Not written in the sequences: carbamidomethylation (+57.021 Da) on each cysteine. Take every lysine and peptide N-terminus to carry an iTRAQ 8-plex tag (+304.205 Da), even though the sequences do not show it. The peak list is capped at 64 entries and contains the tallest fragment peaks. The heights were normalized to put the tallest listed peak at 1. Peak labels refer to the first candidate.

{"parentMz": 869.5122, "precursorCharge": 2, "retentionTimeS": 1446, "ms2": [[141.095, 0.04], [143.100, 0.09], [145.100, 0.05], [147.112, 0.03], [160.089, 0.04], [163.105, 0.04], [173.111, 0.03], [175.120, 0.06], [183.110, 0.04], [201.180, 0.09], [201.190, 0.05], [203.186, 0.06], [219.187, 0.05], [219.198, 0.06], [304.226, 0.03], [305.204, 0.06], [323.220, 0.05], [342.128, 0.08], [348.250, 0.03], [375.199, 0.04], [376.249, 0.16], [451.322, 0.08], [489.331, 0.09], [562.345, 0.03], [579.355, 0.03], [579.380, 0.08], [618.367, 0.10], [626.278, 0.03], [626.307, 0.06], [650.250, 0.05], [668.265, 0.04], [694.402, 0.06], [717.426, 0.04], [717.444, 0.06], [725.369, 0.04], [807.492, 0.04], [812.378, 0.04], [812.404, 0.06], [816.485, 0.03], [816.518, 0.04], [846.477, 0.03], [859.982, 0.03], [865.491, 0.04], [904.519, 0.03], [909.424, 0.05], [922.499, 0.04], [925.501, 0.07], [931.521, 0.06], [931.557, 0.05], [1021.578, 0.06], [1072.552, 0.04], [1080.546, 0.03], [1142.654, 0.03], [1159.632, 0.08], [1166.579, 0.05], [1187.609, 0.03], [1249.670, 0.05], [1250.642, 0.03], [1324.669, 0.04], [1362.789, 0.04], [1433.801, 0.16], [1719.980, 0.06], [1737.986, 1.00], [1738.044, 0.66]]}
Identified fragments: {"y1 +K": 451.322, "y2 +Q": 579.380, "y3 +D": 694.402, "y4 +L": 807.492, "y5 +D": 922.499, "y6 +V": 1021.578, "y8 +EV": 1249.670, "y9 +I": 1362.789, "b1 +A": 376.249, "b2 +I": 489.331, "b3 +E": 618.367, "b4 +V": 717.444, "b5 +V": 816.518, "b6 +D": 931.557, "b8 +LD": 1159.632, "y2-NH3": 562.345, "y5-H2O": 904.519, "a1": 348.250}
Ranked matches:
1) AIEVVDLDQK, probability 99%
Modified residues: only the fixed ones | Formula: C63[13C]14H132N18[15N]2O24 | Calculated mass: 1737.0134 Da | Precursor mass error: -2.0 ppm | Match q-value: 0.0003

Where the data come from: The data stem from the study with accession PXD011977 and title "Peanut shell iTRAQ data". Source species: Arachis hypogaea. Recorded for this sample: run type: fraction series; material: shell; extract: high-pH reversed-phase peptide fraction; itraq channels: mixed treatment conditions. Protein cleavage by trypsin. The instrument used was TripleTOF 5600.